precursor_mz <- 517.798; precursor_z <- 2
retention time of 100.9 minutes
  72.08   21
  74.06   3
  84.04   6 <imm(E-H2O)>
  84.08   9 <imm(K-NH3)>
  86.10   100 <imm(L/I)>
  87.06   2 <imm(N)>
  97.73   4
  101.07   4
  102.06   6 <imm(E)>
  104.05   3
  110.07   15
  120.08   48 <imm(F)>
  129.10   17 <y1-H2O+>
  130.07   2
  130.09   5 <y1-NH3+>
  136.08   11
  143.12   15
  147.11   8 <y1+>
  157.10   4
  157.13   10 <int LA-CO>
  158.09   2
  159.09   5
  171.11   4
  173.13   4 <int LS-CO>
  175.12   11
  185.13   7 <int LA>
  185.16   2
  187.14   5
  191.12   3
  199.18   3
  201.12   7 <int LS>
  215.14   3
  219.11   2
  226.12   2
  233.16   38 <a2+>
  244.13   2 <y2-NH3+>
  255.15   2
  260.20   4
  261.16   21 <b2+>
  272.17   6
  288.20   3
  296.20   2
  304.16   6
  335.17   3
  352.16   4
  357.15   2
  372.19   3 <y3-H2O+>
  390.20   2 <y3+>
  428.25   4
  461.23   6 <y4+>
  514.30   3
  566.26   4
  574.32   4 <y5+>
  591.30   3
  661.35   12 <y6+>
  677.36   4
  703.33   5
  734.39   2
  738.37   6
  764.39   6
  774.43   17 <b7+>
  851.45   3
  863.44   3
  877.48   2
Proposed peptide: FLLSLAENK
ID confidence: very strong, 99%
Lower-ranked matches: none close
Modifications: none | Formula: C48H79N11O14 | Theoretical neutral mass: 1033.5808 Da | From protein: C-Maf-inducing protein (Cmip, Q9D486) | Location: 560-568 | Taxon: Mus musculus | Measured neutral mass: 1033.581 Da | Residues whose order the peaks leave open: F1-L2

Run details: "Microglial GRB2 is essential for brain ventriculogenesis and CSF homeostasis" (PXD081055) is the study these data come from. Organism of origin: Mus musculus. Experimental condition: material: whole brain; genotype: wild type (Grb2 fl/fl control). Digestion protease: trypsin. The measurements used Q Exactive Plus as the mass spectrometer and HCD for fragmentation.